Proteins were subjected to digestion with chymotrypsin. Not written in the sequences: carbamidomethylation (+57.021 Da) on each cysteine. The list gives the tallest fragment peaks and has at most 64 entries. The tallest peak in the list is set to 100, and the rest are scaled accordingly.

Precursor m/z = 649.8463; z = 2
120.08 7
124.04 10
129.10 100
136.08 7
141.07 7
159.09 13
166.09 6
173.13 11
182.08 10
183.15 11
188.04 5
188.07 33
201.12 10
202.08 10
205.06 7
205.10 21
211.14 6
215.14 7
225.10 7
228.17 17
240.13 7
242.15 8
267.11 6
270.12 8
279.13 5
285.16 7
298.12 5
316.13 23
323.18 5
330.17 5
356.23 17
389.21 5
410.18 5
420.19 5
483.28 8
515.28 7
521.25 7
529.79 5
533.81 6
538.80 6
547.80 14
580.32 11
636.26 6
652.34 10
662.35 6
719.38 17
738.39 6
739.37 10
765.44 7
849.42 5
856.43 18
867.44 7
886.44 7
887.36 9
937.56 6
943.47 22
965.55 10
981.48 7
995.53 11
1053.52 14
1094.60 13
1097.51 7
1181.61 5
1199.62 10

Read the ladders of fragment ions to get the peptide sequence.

The neutral mass is 1297.678 Da for the 2+ precursor at m/z 649.8463.

The y-ion series, read from the C-terminus, with a start of 19.018 (water plus a proton):
y1 205.10: +186.08 = W
y 662.35: +457.25 = a gap, not read here
y 719.38: +57.03 = G
y 856.43: +137.05 = H
y 943.47: +87.04 = S
y 1199.62: +256.15 = a mass that would fit K + Q
From the last y ion up to MH+: 99.07 = V

Start at 1.007 (a proton) and follow the b series from the N-terminus:
b2 228.17: +227.16 = a mass that would fit K + V
b3 356.23: +128.06 = Q
b5 580.32: +224.09 = a mass that would fit H + S
b7 765.44: +185.12 = a mass that would fit G + K
b9 965.55: +200.11 = a mass that would fit L/I + S, or T + V
b10 1094.60: +129.05 = E
The gap from the last b ion to the whole peptide (MH+, less water) is 186.07, which corresponds to W

The complement of y 1199.62 lies 128.10 from b 228.17: K
The complement of y 662.35 lies 128.10 from b 765.44: K

That gives VKQSHGK(200.11 Da)EW; these steps do not settle the rest.

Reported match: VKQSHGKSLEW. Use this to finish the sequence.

Gap 200.11 -> SL (200.116)
Total: 1297.678 Da calculated, 1297.678 Da from the precursor.

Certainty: 0.99
Interpreted peaks: 159.09 (immonium W), 205.10 (y1), 211.14 (b2-NH3), 228.17 (b2), 316.13 (y2-H2O), 323.18 (int. HGK), 330.17 (int. SLE), 356.23 (b3), 410.18 (int. QSHG), 483.28 (b9²⁺), 538.80 (b10-H2O²⁺), 547.80 (b10²⁺), 580.32 (b5), 662.35 (y5), 719.38 (y6), 765.44 (b7), 856.43 (y7), 937.56 (a9), 943.47 (y8), 965.55 (b9), 1053.52 (y9-H2O), 1094.60 (b10), 1181.61 (y10-H2O), 1199.62 (y10)